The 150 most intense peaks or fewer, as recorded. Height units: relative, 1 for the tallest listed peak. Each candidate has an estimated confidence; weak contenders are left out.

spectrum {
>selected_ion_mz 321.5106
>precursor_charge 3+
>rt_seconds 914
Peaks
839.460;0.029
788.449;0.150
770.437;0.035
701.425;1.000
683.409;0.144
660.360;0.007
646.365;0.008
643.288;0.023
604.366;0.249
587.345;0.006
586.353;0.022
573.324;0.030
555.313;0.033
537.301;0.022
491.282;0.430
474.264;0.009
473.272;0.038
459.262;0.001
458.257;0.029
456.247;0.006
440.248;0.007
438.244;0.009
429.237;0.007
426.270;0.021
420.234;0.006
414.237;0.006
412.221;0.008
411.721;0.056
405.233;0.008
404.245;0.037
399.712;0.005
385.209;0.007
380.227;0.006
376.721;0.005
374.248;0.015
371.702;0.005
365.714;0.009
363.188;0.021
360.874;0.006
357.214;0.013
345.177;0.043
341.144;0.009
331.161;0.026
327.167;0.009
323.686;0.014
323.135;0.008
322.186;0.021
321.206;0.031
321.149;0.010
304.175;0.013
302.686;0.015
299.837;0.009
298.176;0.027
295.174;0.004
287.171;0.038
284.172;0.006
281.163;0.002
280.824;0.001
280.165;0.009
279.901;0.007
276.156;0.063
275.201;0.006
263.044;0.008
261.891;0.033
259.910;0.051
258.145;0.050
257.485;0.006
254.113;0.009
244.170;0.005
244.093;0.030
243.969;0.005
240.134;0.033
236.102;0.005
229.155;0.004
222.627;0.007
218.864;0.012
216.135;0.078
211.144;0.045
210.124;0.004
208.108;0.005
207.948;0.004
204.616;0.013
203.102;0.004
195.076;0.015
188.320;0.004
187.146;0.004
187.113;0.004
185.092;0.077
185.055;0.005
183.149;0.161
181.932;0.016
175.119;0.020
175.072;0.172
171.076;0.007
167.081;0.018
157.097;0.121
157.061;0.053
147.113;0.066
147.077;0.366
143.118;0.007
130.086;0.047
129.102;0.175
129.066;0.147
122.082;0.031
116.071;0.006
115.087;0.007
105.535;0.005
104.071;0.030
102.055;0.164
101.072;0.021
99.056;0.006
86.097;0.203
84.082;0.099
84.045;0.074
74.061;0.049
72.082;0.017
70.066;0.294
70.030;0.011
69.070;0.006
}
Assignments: y1 +K (147.113); y1++ (74.061); y2 +E (276.156); y3 +K (404.245); y4 +S (491.282); y5 +I (604.366); y5++ (302.686); y6 +P (701.425); y7 +S (788.449); y8++ +S (438.244); b2 +SS (175.072); y1-H2O (129.102); y1-NH3 (130.086); y2-H2O (258.145); y4-H2O (473.272); y4-NH3 (474.264); y5-H2O (586.353); y5-NH3 (587.345); y6-H2O (683.409); y7-H2O (770.437); y8-H2O++ (429.237); b2-H2O (157.061); b3-H2O (244.093); b4-H2O (341.144); a2 (147.077); SP-CO internal (157.097); SP-H2O internal (167.081); PI-CO internal (183.149); SP internal (185.092); PI internal (211.144); SK internal (216.135); SPI-H2O internal (280.165); SPI internal (298.176); SKE-H2O internal (327.167); SKE internal (345.177); SSPI internal (385.209); PISK internal (426.270); ISKE internal (458.257); PISKE internal (555.313); imm(P) (70.066); imm(E-H2O) (84.045); imm(K-NH3) (84.082); imm(L/I) (86.097); imm(E) (102.055); ISKE internal isotope (459.262)
Peptide: SSSPISKEK
Confidence: 99%
Modifications: none | Calculated monoisotopic mass: 961.5080 Da | Bond coverage: 8 of 8 | Taxon: Homo sapiens

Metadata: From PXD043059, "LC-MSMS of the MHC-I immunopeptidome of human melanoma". Sample source (organism): Homo sapiens. The sample: extract: MHC class I immunoprecipitated peptides. Was there a digestion step? No, the peptides were measured without protease treatment. The instrument was orbitrap.